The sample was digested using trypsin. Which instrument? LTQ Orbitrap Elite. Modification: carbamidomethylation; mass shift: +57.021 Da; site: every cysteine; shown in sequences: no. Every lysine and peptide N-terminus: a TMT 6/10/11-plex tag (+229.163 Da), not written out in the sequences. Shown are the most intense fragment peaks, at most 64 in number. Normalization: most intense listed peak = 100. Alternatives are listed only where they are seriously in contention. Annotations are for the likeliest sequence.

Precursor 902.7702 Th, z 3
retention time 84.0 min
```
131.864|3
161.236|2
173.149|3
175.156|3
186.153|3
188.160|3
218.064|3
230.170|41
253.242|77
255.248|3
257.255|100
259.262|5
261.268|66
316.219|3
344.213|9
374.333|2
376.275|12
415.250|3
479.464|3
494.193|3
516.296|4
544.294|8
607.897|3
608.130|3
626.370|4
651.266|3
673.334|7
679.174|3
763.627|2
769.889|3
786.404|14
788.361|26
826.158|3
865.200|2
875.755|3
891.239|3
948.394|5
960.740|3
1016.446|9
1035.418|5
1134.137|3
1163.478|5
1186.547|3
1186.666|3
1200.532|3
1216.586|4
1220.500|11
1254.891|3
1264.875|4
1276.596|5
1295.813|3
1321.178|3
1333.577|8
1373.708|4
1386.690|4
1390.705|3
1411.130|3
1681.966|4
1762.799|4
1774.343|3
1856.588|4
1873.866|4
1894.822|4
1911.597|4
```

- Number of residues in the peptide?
  The peptide is 17 residues long.

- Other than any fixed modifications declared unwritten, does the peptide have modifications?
  The answer is no.

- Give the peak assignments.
  230.170 whole tag
316.219 a1+
344.213 b1+
376.275 y1+
415.250 b2+
516.296 a3+
544.294 b3+
626.370 y3+
673.334 b4+
786.404 y4+
788.361 b5+
948.394 b6+
1016.446 y6+
1035.418 b7+
1163.478 b8+
1220.500 b9+
1333.577 b10+
1373.708 y7+

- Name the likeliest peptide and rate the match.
  1) NAEEDCSQGIKDDCSYK	near certain, 99%

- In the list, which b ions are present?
  b1, b2, b3, b4, b5, b6, b7, b8, b9 and b10.

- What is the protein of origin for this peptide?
  Uncharacterized protein (MGAL_10B017723, A0A8B6C7Z7), residues 28 to 44.

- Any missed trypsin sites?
  1; cleavage was missed after K11.